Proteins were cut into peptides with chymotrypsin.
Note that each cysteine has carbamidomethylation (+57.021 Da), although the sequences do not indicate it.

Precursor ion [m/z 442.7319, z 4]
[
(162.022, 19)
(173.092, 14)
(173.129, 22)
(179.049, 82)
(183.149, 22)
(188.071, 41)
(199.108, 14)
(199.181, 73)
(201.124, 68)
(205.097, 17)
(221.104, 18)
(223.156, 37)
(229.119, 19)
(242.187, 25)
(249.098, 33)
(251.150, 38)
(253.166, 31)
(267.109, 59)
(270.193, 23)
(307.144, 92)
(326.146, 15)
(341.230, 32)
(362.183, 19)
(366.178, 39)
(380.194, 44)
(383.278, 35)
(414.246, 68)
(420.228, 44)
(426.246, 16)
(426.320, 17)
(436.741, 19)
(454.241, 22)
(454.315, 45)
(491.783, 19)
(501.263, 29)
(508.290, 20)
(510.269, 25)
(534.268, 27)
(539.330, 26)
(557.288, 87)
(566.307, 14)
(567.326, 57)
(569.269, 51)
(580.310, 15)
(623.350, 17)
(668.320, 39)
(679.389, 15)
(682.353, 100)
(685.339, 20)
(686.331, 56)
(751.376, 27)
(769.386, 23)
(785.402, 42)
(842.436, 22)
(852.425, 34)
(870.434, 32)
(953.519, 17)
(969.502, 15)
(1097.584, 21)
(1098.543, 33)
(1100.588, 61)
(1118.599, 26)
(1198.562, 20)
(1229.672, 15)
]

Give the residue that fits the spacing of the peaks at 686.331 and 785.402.
Here the gap is 99.071, a match for valine (V) with its residue mass of 99.068.

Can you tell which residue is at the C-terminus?
Cysteine, symbol C.

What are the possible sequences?
IIRAPEDSTVEHIKC [0.98]

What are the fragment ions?
- 179.049: y1
- 307.144: y2
- 420.228: y3
- 557.288: y4
- 686.331: y5
- 785.402: y6
- 383.278: b3
- 454.315: b4
- 668.320: y5-H2O
- 199.181: a2
- 426.320: a4
- 341.230: internal IRA
- 362.183: internal EHI-H2O
- 366.178: internal VEH
- 380.194: internal EHI
- 454.241: internal RAPE
- 508.290: internal EHIK

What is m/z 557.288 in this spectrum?
The peak at m/z 557.288 is the ion y4, which here means the last 4 residues (HIKC), charge 1+.

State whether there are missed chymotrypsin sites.
The peptide contains none.

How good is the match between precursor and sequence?
Taking 442.7319 as the calculated m/z, the error equals 0.0 ppm.

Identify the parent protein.
Methylcrotonoyl-CoA carboxylase subunit alpha, mitochondrial (mccc-1, O45430), residues 641 to 655.